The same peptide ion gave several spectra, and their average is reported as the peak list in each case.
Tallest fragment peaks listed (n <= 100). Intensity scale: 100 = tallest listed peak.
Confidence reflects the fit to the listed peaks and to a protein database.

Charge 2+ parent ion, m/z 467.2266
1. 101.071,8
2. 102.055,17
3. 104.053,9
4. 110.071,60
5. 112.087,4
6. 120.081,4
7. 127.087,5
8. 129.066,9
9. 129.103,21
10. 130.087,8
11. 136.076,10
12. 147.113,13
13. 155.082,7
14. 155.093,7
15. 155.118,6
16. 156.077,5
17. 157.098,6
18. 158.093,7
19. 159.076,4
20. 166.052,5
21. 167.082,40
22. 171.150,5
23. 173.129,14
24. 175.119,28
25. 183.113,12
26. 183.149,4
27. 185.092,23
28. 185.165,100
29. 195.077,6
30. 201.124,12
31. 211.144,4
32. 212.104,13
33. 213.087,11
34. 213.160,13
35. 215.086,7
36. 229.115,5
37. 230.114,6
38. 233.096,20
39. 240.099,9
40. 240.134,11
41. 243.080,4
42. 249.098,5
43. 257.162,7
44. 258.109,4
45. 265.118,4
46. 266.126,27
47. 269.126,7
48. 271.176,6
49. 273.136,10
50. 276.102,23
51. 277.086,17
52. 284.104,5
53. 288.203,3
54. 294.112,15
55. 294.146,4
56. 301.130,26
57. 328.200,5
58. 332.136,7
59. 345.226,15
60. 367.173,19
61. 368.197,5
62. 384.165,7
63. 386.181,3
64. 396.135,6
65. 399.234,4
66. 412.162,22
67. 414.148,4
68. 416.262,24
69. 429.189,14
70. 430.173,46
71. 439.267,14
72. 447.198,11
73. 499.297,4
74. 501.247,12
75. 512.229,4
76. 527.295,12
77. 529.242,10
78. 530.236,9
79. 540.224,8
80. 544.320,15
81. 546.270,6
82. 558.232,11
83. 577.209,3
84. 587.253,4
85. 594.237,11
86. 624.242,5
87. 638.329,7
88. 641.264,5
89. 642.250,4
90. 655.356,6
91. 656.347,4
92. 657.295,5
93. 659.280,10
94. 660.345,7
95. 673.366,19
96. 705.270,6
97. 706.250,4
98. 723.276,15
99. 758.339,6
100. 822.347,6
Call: EMEQAGLR, 99%
Modifications: none
Formula: C37H64N12O14S
Matched intensity: 18%
Bond coverage: 6 of 7
Protein match: Phospho-2-dehydro-3-deoxyheptonate aldolase, Tyr-sensitive (aroF, P00888)
Protein positions: 253-260
Species: Escherichia coli
Fragment assignments:
175.119,y1
416.262,y4
233.096,a2
673.366,y6
102.055,a1
544.320,y5
345.226,y3
527.295,y5-NH3
104.053,imm(M)
101.071,imm(Q)
158.093,y1-NH3
271.176,y2-NH3
655.356,y6-H2O
328.200,y3-NH3
243.080,b2-H2O
399.234,y4-NH3
112.087,imm(R-NH3)
288.203,y2

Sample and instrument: Sample source (organism): Escherichia coli. Fragmentation | HCD.